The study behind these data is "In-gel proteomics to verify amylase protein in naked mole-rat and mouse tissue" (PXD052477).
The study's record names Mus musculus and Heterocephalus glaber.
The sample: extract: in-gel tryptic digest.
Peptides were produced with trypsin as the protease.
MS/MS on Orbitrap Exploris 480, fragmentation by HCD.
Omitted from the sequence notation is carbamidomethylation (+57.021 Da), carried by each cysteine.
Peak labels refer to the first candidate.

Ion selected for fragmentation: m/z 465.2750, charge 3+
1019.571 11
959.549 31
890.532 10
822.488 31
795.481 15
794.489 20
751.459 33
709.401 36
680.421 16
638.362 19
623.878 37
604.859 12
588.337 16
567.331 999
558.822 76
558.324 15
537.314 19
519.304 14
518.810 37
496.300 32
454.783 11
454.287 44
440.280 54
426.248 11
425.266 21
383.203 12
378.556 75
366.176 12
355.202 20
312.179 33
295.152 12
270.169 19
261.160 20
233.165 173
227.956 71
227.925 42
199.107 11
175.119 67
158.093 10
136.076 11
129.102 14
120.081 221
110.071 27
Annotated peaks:
- y1, 175.12
- y2, 312.18
- y3, 425.27
- y4, 496.30
- y5, 567.33
- y6, 680.42
- y7, 751.46
- y8++, 454.29
- y9++, 518.81
- y10+++, 378.56
- y11++, 623.88
- b2, 261.16
- y1-NH3, 158.09
- y2-NH3, 295.15
- y8-NH3, 890.53
- y9-NH3, 1019.57
- y10-H2O++, 558.32
- y10-NH3++, 558.82
- a2, 233.17
- PER internal, 383.20
- PERALA internal, 638.36
- Imm-H, 110.07
- Imm-F, 120.08
Peptide call: FLPERALAAIHR
Reliability: 0.99
Other contenders: none found
Modified residues: none
Chemical formula: C64H104N20O15
Mass error: +3.0 ppm
Intensity explained: 81%
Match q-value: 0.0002